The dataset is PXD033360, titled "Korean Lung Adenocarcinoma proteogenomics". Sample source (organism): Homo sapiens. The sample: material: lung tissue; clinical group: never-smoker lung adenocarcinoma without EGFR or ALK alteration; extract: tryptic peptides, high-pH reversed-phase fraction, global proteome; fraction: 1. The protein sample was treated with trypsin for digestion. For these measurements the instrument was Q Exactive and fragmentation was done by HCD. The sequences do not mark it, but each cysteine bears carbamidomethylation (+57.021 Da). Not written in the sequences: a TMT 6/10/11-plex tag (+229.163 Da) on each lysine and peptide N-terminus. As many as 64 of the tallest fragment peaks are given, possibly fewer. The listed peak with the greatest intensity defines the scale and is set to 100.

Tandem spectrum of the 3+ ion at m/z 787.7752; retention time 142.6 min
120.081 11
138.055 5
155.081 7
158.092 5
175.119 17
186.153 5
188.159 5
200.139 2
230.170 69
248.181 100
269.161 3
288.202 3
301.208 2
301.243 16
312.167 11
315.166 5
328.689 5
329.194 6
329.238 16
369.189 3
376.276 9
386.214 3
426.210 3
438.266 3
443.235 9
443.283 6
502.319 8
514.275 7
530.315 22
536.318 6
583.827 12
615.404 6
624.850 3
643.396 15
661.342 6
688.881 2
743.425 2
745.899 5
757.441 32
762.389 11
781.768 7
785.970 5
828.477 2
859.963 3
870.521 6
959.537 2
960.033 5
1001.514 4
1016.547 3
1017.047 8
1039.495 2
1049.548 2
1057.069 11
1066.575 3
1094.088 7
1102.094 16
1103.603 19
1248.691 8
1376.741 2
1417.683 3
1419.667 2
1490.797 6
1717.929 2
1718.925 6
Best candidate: SVNIKEICW[+15.9949]NLQNIR (35%); alternatively another sequence or form (65%)
Precursor neutral mass: 2360.304 Da
Explained peaks: 175.119 is y1, 288.202 is y2, 757.441 is y6, 530.315 is b3, 643.396 is b4, 1718.925 is b10, 859.963 is b10^2, 1094.088 is b14^2, 158.092 is y1-NH3, 502.319 is a3, 615.404 is a4, 781.768 is precursor-H2O^3, 230.170 is cleaved tag